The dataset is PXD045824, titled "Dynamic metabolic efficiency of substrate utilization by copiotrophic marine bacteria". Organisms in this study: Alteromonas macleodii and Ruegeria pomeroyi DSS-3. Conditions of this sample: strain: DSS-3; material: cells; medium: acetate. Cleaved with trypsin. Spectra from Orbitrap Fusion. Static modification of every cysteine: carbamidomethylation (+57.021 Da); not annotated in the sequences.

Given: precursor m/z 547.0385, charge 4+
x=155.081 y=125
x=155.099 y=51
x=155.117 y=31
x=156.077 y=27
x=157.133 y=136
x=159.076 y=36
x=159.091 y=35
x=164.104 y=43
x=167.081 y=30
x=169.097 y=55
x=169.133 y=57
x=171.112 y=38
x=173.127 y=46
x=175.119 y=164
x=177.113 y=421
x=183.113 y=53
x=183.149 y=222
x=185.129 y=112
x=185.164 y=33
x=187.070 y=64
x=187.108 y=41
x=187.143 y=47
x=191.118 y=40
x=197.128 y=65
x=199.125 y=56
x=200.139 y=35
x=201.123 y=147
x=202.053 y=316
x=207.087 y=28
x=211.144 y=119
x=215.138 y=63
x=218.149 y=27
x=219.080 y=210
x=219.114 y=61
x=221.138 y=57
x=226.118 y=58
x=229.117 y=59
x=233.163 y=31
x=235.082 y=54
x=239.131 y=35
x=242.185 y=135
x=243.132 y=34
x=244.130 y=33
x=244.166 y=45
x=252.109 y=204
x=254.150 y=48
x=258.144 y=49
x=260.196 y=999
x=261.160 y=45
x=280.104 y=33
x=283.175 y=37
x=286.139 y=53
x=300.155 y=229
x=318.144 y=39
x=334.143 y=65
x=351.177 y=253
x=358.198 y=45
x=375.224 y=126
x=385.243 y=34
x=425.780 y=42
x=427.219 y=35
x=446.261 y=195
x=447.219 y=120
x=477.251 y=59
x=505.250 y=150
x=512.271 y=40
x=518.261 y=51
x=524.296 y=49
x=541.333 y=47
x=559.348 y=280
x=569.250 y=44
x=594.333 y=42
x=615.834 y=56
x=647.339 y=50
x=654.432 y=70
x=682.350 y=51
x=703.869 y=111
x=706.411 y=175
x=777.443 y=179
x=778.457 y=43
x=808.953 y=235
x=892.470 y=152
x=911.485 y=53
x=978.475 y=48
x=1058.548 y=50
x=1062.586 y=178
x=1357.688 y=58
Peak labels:
155.081,b2-CH4SO
219.080,b2
242.185,y2-H2O
254.150,b3-CH4SO
260.196,y2
286.139,internal GLD
300.155,internal LDA
318.144,b3
351.177,internal VNH
358.198,y3-NH3
375.224,y3
427.219,internal PLTD
446.261,y4
505.250,b5-CH4SO
541.333,y5-H2O
559.348,y5
569.250,b5
647.339,b12^2
703.869,y13^2
706.411,y6
777.443,y7
808.953,y15^2
892.470,y8
1062.586,y10
Leading candidate: AM[Oxidation]VNHPLTDKGLDAFLADIK
Confidence: 99%
Not ruled out: -
Modified residues: oxidation on M2
Elemental formula: C97H157N25O30S
Precursor mass error: +0.0 ppm
Backbone bonds with an ion: 12 of 19
Organism: Ruegeria pomeroyi
Neutral mass: 2184.125 Da
Order not shown by the fragments: A1-M2, N4-H5, P6-L7, T8-K10, G11-L12, I19-K20